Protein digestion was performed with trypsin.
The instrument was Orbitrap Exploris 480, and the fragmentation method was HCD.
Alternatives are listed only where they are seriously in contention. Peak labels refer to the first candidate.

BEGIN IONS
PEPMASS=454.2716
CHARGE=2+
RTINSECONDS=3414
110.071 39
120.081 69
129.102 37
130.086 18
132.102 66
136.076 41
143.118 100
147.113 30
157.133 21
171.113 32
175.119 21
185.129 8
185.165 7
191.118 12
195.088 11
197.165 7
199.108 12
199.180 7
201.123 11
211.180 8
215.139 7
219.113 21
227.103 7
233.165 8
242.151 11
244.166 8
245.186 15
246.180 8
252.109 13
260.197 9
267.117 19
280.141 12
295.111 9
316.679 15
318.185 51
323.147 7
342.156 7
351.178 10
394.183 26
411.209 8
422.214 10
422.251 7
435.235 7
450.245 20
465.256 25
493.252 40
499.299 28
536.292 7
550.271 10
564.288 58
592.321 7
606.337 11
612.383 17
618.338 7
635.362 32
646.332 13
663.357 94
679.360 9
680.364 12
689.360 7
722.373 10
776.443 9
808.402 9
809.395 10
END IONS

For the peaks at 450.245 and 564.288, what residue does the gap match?
Between the peaks lies a gap of 114.043, matching asparagine (N), for which the residue mass is 114.043.

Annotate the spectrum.
Imm-H (110.071), y(1) (132.102), a(2) (143.118), b(2) (171.113), b(3) (242.151), y(2) (245.186), internal-AAH (280.141), internal-AHN (323.147), internal-HNV (351.178), internal-AAHN (394.183), internal-AHNV (422.214), a(5) (422.251), b(5) (450.245), a(6) (536.292), b(6) (564.288), a(7) (635.362), b(7)-NH3 (646.332), b(7) (663.357), b(8) (776.443)

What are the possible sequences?
1) GLAAHNVLL [0.99]

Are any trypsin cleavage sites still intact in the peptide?
Missed sites: 0.